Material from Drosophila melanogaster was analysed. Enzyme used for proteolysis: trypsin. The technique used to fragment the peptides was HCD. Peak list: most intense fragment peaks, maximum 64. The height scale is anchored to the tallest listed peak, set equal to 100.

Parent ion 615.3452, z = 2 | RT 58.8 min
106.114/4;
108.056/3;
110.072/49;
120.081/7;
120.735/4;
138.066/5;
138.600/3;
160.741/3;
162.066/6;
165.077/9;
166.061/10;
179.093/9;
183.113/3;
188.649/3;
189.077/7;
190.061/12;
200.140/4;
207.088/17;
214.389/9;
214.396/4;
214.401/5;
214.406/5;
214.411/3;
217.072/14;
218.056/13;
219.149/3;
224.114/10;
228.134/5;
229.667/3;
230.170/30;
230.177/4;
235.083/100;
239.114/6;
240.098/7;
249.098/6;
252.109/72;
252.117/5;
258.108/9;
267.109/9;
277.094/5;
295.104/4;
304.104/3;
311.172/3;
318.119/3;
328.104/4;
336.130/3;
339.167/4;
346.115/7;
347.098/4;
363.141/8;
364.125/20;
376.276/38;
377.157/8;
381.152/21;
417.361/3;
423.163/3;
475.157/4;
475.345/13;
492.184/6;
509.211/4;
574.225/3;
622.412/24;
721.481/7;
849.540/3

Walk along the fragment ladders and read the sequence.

The precursor m/z of 615.3452 at charge 2+ translates to a neutral mass of 1228.676 Da.

The y ions, taken from the C-terminus, build up from water plus a proton (19.018):
y1 376.276: +357.258 = K(+229.16)
y2 475.345: +99.069 = V
y3 622.412: +147.067 = F
y4 721.481: +99.069 = V
y5 849.540: +128.059 = Q
The last y ion falls 380.14 short of MH+, which corresponds to an unresolved gap

The b ions, taken from the N-terminus, build up from a proton (1.007):
b2 252.109: +251.102 = a gap (could be H + N, in either order)
b3 381.152: +129.043 = E
b4 509.211: +128.059 = Q

From these steps alone: [gap 251.102]EQVFVK(tmt).

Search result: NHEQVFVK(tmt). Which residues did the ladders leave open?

- NH: calculated 251.102, observed 251.102
Total: 1228.677 Da calculated, 1228.676 Da from the precursor.

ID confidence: 99%
What each peak is: b2-NH3 235.083, b2 252.109, immonium H 110.072, y1 376.276, intact tag 230.170, y3 622.412, b3 381.152, b3-NH3 364.125, y2 475.345, a2 224.114, internal-EQ 258.108, internal-HE 267.109, b3-H2O 363.141, internal-EQ-H2O 240.098, immonium F 120.081, y4 721.481, internal-HE-H2O 249.098, internal-HE-CO 239.114, b4-NH3 492.184, internal-QV 228.134, internal-QV-CO 200.140, b4 509.211, y5 849.540